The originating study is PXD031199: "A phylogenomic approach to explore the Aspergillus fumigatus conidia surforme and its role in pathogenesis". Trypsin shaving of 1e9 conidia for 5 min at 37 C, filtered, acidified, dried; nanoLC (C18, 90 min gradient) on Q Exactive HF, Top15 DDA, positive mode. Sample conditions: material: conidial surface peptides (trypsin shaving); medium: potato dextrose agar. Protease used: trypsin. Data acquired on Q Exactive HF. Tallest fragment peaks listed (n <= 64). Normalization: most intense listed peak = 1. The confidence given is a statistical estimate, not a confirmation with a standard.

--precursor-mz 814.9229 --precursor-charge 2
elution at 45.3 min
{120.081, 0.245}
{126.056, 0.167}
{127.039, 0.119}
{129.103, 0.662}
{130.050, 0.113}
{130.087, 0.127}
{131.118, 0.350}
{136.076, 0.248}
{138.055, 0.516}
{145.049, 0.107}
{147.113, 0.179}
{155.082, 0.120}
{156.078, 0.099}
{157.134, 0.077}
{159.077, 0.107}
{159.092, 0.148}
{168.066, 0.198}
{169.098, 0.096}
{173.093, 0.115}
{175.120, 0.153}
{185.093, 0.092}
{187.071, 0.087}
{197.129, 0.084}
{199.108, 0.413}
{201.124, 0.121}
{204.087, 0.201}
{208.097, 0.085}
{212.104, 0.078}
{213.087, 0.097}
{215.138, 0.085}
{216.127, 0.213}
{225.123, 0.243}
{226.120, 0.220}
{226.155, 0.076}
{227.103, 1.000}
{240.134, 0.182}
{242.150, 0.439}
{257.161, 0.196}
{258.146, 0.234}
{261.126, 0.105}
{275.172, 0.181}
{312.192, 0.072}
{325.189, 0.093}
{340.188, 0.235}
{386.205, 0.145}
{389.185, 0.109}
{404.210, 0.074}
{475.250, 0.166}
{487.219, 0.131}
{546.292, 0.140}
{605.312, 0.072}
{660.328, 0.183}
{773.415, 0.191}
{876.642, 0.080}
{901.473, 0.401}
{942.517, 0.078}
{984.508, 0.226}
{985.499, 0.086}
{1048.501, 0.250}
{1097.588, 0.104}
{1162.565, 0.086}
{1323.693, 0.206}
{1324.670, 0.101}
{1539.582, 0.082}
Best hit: LQPEIM(ox)GALNAAEQK
Probability correct: 99%
Not ruled out: n/a
Modified residues: oxidation on M6
Mass error: +4.5 ppm
Source protein: Hydrophobic surface binding protein A-domain-containing protein (ALT_0314, A0AAN6BRX2)
Order not shown by the fragments: L1-Q2, P3-I5, G7-A8
Peak assignments: 129.103 y1-H2O, 130.087 y1-NH3, 147.113 y1, 225.123 b2-NH3, 242.150 b2, 257.161 y2-H2O, 258.146 y2-NH3, 275.172 y2, 340.188 internal PEI, 386.205 y3-H2O, 389.185 internal IM(ox)GA, 404.210 y3, 475.250 y4, 487.219 internal PEIM(ox), 546.292 y5, 660.328 y6, 773.415 y7, 901.473 y9, 984.508 y10-CH4SO, 1048.501 y10, 1097.588 y11-CH4SO, 1323.693 y13-CH4SO